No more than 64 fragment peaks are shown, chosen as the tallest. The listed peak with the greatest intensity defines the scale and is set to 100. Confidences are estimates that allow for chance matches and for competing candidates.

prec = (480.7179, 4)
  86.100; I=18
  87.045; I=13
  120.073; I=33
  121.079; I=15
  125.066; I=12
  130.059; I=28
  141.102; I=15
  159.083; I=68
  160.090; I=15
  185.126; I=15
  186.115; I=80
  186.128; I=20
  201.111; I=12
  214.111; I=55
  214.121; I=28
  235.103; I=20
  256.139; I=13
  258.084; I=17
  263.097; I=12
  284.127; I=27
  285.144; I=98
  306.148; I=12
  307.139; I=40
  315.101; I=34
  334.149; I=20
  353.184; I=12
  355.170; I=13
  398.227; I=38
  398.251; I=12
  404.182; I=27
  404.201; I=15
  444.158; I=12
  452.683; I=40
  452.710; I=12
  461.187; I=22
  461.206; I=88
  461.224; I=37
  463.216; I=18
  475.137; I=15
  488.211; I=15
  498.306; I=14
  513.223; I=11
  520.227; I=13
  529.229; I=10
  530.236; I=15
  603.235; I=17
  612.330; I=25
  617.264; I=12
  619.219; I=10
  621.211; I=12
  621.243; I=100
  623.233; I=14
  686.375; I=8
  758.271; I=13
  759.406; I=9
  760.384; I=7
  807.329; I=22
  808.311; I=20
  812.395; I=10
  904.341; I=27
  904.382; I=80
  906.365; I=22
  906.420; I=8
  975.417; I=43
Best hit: (+57.02)-GVALVDFWAPWC(+57.02)GPC(+57.02)K (0.65) / something unlisted (0.35)
Measured neutral mass: 1918.842 Da
What each peak is:
  86.100; I=18 "?"
  87.045; I=13 "?"
  120.073; I=33 "?"
  121.079; I=15 "?"
  125.066; I=12 "?"
  130.059; I=28 "?"
  141.102; I=15 "?"
  159.083; I=68 "?"
  160.090; I=15 "?"
  185.126; I=15 "?"
  186.115; I=80 "?"
  186.128; I=20 "?"
  201.111; I=12 "?"
  214.111; I=55 "?"
  214.121; I=28 "b2"
  235.103; I=20 "?"
  256.139; I=13 "?"
  258.084; I=17 "?"
  263.097; I=12 "?"
  284.127; I=27 "?"
  285.144; I=98 "?"
  306.148; I=12 "?"
  307.139; I=40 "y2"
  315.101; I=34 "?"
  334.149; I=20 "?"
  353.184; I=12 "?"
  355.170; I=13 "?"
  398.227; I=38 "?"
  398.251; I=12 "?"
  404.182; I=27 "?"
  404.201; I=15 "y3"
  444.158; I=12 "?"
  452.683; I=40 "?"
  452.710; I=12 "?"
  461.187; I=22 "?"
  461.206; I=88 "?"
  461.224; I=37 "y4"
  463.216; I=18 "?"
  475.137; I=15 "?"
  488.211; I=15 "y8^2+"
  498.306; I=14 "?"
  513.223; I=11 "?"
  520.227; I=13 "?"
  529.229; I=10 "?"
  530.236; I=15 "?"
  603.235; I=17 "?"
  612.330; I=25 "b6"
  617.264; I=12 "?"
  619.219; I=10 "?"
  621.211; I=12 "?"
  621.243; I=100 "y5"
  623.233; I=14 "?"
  686.375; I=8 "?"
  758.271; I=13 "internal PWC(+57.02)GPC(+57.02)"
  759.406; I=9 "b7"
  760.384; I=7 "?"
  807.329; I=22 "y6"
  808.311; I=20 "?"
  812.395; I=10 "?"
  904.341; I=27 "?"
  904.382; I=80 "y7"
  906.365; I=22 "?"
  906.420; I=8 "?"
  975.417; I=43 "y8"

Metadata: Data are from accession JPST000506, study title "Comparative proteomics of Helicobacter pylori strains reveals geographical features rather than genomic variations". Sample details: organism: Helicobacter pylori. The protease used was trypsin.